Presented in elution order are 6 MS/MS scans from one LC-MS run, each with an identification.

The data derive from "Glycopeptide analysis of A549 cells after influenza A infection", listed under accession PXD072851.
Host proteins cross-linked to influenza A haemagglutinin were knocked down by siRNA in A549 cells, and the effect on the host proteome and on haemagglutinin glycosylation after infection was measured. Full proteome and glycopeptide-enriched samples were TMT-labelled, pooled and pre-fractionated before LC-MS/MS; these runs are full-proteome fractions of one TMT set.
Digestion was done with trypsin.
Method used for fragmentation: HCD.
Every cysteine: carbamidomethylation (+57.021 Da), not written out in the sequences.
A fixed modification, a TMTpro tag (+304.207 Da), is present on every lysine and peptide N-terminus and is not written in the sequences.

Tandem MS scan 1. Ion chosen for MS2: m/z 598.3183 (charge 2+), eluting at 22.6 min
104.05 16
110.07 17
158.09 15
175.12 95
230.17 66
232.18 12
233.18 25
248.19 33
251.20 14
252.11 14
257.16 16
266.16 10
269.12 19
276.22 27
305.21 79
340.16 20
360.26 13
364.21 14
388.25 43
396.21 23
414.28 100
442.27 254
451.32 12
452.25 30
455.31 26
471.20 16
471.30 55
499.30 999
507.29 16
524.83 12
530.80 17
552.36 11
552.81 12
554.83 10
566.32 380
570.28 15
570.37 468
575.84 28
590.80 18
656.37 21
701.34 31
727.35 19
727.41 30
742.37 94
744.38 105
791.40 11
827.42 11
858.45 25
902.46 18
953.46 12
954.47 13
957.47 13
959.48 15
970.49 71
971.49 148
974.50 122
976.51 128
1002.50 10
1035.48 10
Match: M[Oxidation]PGNAMVR
Chance of being right: 90%
Lower-ranked matches: none close
Peak identities:
104.05 16 imm(M)
110.07 17 ?
158.09 15 y1-NH3
175.12 95 y1
230.17 66 ?
232.18 12 ?
233.18 25 ?
248.19 33 ?
251.20 14 ?
252.11 14 ?
257.16 16 y2-NH3
266.16 10 ?
269.12 19 ?
276.22 27 ?
305.21 79 tag ion
340.16 20 ?
360.26 13 ?
364.21 14 ?
388.25 43 ?
396.21 23 ?
414.28 100 ?
442.27 254 ?
451.32 12 ?
452.25 30 b1
455.31 26 ?
471.20 16 ?
471.30 55 ?
499.30 999 ?
507.29 16 ?
524.83 12 ?
530.80 17 ?
552.36 11 ?
552.81 12 ?
554.83 10 ?
566.32 380 p-CH4SO++
570.28 15 ?
570.37 468 ?
575.84 28 ?
590.80 18 ?
656.37 21 b4-CH4SO
701.34 31 ?
727.35 19 y7-NH3
727.41 30 b5-CH4SO
742.37 94 ?
744.38 105 y7
791.40 11 b5
827.42 11 ?
858.45 25 b6-CH4SO
902.46 18 ?
953.46 12 ?
954.47 13 ?
957.47 13 ?
959.48 15 ?
970.49 71 ?
971.49 148 ?
974.50 122 ?
976.51 128 ?
1002.50 10 ?
1035.48 10 ?

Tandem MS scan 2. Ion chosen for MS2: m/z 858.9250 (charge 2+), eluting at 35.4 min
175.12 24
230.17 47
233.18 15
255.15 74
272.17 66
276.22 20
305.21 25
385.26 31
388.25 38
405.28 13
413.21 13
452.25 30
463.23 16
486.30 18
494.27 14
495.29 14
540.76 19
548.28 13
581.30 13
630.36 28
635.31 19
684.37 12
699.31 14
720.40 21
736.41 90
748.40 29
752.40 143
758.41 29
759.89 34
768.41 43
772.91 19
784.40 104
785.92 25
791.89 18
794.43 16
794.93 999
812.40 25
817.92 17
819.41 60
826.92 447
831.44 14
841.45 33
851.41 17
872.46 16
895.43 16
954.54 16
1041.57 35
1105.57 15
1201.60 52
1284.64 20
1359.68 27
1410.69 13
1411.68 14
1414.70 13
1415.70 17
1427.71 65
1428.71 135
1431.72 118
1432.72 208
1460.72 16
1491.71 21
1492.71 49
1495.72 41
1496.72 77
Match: M[Oxidation]CSLM[Oxidation]QGSTLPR
Chance of being right: 90%
Lower-ranked matches: none close
Peak identities:
175.12 24 y1
230.17 47 ?
233.18 15 ?
255.15 74 y2-NH3
272.17 66 y2
276.22 20 ?
305.21 25 tag ion
385.26 31 y3
388.25 38 ?
405.28 13 ?
413.21 13 ?
452.25 30 b1
463.23 16 ?
486.30 18 y4
494.27 14 ?
495.29 14 ?
540.76 19 ?
548.28 13 b2-CH4SO
581.30 13 ?
630.36 28 y6
635.31 19 b3-CH4SO
684.37 12 ?
699.31 14 b3
720.40 21 ?
736.41 90 ?
748.40 29 b4-CH4SO
752.40 143 ?
758.41 29 y7
759.89 34 ?
768.41 43 ?
772.91 19 ?
784.40 104 a4
785.92 25 ?
791.89 18 ?
794.43 16 ?
794.93 999 ?
812.40 25 b4
817.92 17 ?
819.41 60 ?
826.92 447 p-CH4SO++
831.44 14 ?
841.45 33 y8-CH4SO
851.41 17 ?
872.46 16 ?
895.43 16 b5-CH4SO
954.54 16 y9-CH4SO
1041.57 35 y10-CH4SO
1105.57 15 y10
1201.60 52 y11-CH4SO
1284.64 20 ?
1359.68 27 ?
1410.69 13 ?
1411.68 14 ?
1414.70 13 ?
1415.70 17 ?
1427.71 65 ?
1428.71 135 ?
1431.72 118 ?
1432.72 208 ?
1460.72 16 ?
1491.71 21 ?
1492.71 49 ?
1495.72 41 ?
1496.72 77 ?

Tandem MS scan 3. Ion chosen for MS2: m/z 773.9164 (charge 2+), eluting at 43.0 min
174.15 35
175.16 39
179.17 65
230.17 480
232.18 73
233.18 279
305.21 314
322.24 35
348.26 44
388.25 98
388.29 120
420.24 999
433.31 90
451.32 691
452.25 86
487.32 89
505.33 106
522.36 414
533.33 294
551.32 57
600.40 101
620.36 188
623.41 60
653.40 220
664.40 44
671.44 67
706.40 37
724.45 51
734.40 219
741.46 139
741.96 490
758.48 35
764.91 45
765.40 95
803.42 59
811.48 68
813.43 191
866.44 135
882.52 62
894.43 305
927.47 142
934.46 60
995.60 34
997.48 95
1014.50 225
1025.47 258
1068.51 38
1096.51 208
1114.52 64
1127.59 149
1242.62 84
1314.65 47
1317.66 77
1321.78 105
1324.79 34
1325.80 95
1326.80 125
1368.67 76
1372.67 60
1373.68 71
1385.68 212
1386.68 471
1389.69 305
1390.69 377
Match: DISNCMAK
Chance of being right: 99%
Lower-ranked matches: none close
Peak identities:
174.15 35 ?
175.16 39 ?
179.17 65 ?
230.17 480 ?
232.18 73 ?
233.18 279 ?
305.21 314 tag ion
322.24 35 ?
348.26 44 ?
388.25 98 ?
388.29 120 ?
420.24 999 b1
433.31 90 y1-H2O
451.32 691 y1
452.25 86 ?
487.32 89 ?
505.33 106 a2
522.36 414 y2
533.33 294 b2
551.32 57 ?
600.40 101 ?
620.36 188 b3
623.41 60 ?
653.40 220 y3
664.40 44 ?
671.44 67 ?
706.40 37 a4
724.45 51 ?
734.40 219 b4
741.46 139 ?
741.96 490 ?
758.48 35 ?
764.91 45 p-H2O++
765.40 95 p-NH3++
803.42 59 ?
811.48 68 ?
813.43 191 y4
866.44 135 a5
882.52 62 ?
894.43 305 b5
927.47 142 y5
934.46 60 ?
995.60 34 ?
997.48 95 y6-NH3
1014.50 225 y6
1025.47 258 b6
1068.51 38 a7
1096.51 208 b7
1114.52 64 ?
1127.59 149 y7
1242.62 84 ?
1314.65 47 ?
1317.66 77 ?
1321.78 105 ?
1324.79 34 ?
1325.80 95 ?
1326.80 125 ?
1368.67 76 ?
1372.67 60 ?
1373.68 71 ?
1385.68 212 ?
1386.68 471 ?
1389.69 305 ?
1390.69 377 ?
Apparently also in the isolation window: M[Oxidation]VLASTTAK/2 at m/z 773.46, with 551.32 -> b2, 623.41 -> y3, 664.40 -> b3, 724.45 -> y4, 811.48 -> y5, 882.52 -> y6, 995.60 -> y7

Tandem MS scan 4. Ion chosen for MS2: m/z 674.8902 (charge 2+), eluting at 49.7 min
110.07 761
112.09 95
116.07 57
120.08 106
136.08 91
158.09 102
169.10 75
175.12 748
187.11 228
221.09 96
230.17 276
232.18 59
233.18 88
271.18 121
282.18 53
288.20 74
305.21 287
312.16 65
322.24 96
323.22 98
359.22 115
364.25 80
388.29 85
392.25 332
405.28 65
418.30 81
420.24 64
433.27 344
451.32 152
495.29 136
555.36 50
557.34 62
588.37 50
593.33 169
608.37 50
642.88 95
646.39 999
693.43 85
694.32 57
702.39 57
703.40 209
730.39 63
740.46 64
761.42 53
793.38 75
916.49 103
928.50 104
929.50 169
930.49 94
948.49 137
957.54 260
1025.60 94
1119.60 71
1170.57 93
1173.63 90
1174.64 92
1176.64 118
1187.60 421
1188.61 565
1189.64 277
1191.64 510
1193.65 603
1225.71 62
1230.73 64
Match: SPVDSGTILR
Chance of being right: 99%
Lower-ranked matches: none close
Peak identities:
110.07 761 ?
112.09 95 imm(R-NH3)
116.07 57 ?
120.08 106 ?
136.08 91 ?
158.09 102 y1-NH3
169.10 75 ?
175.12 748 y1
187.11 228 ?
221.09 96 ?
230.17 276 ?
232.18 59 ?
233.18 88 ?
271.18 121 y2-NH3
282.18 53 ?
288.20 74 y2
305.21 287 tag ion
312.16 65 internal PVD
322.24 96 ?
323.22 98 ?
359.22 115 ?
364.25 80 a1
388.29 85 ?
392.25 332 b1
405.28 65 ?
418.30 81 ?
420.24 64 ?
433.27 344 ?
451.32 152 ?
495.29 136 ?
555.36 50 ?
557.34 62 ?
588.37 50 b3
593.33 169 ?
608.37 50 ?
642.88 95 ?
646.39 999 y6
693.43 85 ?
694.32 57 ?
702.39 57 ?
703.40 209 b4
730.39 63 ?
740.46 64 ?
761.42 53 y7
793.38 75 ?
916.49 103 ?
928.50 104 ?
929.50 169 ?
930.49 94 b7-H2O
948.49 137 b7
957.54 260 y9
1025.60 94 ?
1119.60 71 ?
1170.57 93 ?
1173.63 90 ?
1174.64 92 ?
1176.64 118 ?
1187.60 421 ?
1188.61 565 ?
1189.64 277 ?
1191.64 510 ?
1193.65 603 ?
1225.71 62 ?
1230.73 64 ?

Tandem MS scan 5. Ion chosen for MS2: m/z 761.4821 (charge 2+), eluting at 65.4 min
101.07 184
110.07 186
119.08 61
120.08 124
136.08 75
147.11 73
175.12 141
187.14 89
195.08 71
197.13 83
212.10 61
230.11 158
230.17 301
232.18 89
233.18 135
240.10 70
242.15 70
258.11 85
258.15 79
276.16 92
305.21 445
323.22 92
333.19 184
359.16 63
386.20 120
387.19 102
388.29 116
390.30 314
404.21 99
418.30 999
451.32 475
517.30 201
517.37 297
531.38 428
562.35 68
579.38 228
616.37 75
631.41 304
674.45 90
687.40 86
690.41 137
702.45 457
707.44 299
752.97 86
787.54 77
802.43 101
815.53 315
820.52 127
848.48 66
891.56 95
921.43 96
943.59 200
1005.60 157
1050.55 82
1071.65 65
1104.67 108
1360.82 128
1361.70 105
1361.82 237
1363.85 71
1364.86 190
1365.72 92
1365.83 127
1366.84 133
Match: LVNAIQQK
Chance of being right: 99%
Lower-ranked matches: none close
Peak identities:
101.07 184 imm(Q)
110.07 186 ?
119.08 61 ?
120.08 124 ?
136.08 75 ?
147.11 73 ?
175.12 141 ?
187.14 89 ?
195.08 71 ?
197.13 83 ?
212.10 61 ?
230.11 158 ?
230.17 301 ?
232.18 89 ?
233.18 135 ?
240.10 70 ?
242.15 70 internal IQ
258.11 85 ?
258.15 79 ?
276.16 92 ?
305.21 445 tag ion
323.22 92 ?
333.19 184 ?
359.16 63 ?
386.20 120 ?
387.19 102 ?
388.29 116 ?
390.30 314 a1
404.21 99 ?
418.30 999 b1
451.32 475 y1
517.30 201 ?
517.37 297 b2
531.38 428 ?
562.35 68 y2-NH3
579.38 228 y2
616.37 75 ?
631.41 304 b3
674.45 90 a4
687.40 86 ?
690.41 137 y3-NH3
702.45 457 b4
707.44 299 y3
752.97 86 p-NH3++
787.54 77 a5
802.43 101 ?
815.53 315 b5
820.52 127 y4
848.48 66 ?
891.56 95 y5
921.43 96 ?
943.59 200 b6
1005.60 157 y6
1050.55 82 ?
1071.65 65 b7
1104.67 108 y7
1360.82 128 ?
1361.70 105 ?
1361.82 237 ?
1363.85 71 ?
1364.86 190 ?
1365.72 92 ?
1365.83 127 ?
1366.84 133 ?

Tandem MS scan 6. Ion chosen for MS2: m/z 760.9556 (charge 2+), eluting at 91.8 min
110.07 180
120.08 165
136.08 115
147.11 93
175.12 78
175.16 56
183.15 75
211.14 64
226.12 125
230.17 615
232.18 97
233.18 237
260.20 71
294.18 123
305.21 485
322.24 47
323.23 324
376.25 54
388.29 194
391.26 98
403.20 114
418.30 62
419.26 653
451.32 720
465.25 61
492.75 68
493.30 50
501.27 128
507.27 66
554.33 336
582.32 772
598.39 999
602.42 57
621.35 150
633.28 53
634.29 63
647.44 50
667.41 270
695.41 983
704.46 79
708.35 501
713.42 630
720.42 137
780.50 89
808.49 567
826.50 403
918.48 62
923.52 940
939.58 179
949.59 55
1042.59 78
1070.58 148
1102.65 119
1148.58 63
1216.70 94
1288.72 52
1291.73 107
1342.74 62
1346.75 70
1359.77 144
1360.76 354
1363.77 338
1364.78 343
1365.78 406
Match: NYLIDFK
Chance of being right: 99%
Lower-ranked matches: none close
Peak identities:
110.07 180 ?
120.08 165 imm(F)
136.08 115 imm(Y)
147.11 93 ?
175.12 78 ?
175.16 56 ?
183.15 75 ?
211.14 64 ?
226.12 125 ?
230.17 615 ?
232.18 97 ?
233.18 237 ?
260.20 71 ?
294.18 123 ?
305.21 485 tag ion
322.24 47 ?
323.23 324 ?
376.25 54 ?
388.29 194 ?
391.26 98 a1
403.20 114 ?
418.30 62 ?
419.26 653 b1
451.32 720 y1
465.25 61 ?
492.75 68 ?
493.30 50 ?
501.27 128 ?
507.27 66 ?
554.33 336 a2
582.32 772 b2
598.39 999 y2
602.42 57 ?
621.35 150 ?
633.28 53 ?
634.29 63 ?
647.44 50 ?
667.41 270 a3
695.41 983 b3
704.46 79 ?
708.35 501 ?
713.42 630 y3
720.42 137 ?
780.50 89 a4
808.49 567 b4
826.50 403 y4
918.48 62 ?
923.52 940 b5
939.58 179 y5
949.59 55 ?
1042.59 78 a6
1070.58 148 b6
1102.65 119 y6
1148.58 63 ?
1216.70 94 ?
1288.72 52 ?
1291.73 107 ?
1342.74 62 ?
1346.75 70 ?
1359.77 144 ?
1360.76 354 ?
1363.77 338 ?
1364.78 343 ?
1365.78 406 ?